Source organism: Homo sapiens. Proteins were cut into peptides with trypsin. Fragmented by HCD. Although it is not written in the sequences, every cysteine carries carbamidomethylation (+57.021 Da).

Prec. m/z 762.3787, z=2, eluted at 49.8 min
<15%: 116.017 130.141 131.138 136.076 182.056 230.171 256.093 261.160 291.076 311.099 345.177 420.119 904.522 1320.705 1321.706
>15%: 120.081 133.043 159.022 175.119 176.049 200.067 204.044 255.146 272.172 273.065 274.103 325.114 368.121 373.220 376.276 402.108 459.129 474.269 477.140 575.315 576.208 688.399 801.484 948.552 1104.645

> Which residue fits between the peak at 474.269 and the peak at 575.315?
The gap amounts to 101.046; the matching residue is threonine (T) at residue mass 101.048.

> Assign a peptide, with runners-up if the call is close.
[+43.0058]-CSEGVFLLTTTPR
Est. probability: 0.99

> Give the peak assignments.
immonium F = 120.08; immonium C(cam) = 133.04; y1 = 175.12; a1 = 176.05; b1 = 204.04; y2-NH3 = 255.15; internal SEG-H2O = 256.09; internal FL = 261.16; y2 = 272.17; b2-H2O = 273.07; internal SEG = 274.10; b2 = 291.08; y3 = 373.22; b3-H2O = 402.11; b3 = 420.12; b4-H2O = 459.13; y4 = 474.27; b4 = 477.14; y5 = 575.32; b5 = 576.21; y6 = 688.40; y7 = 801.48; y8 = 948.55; y10 = 1104.65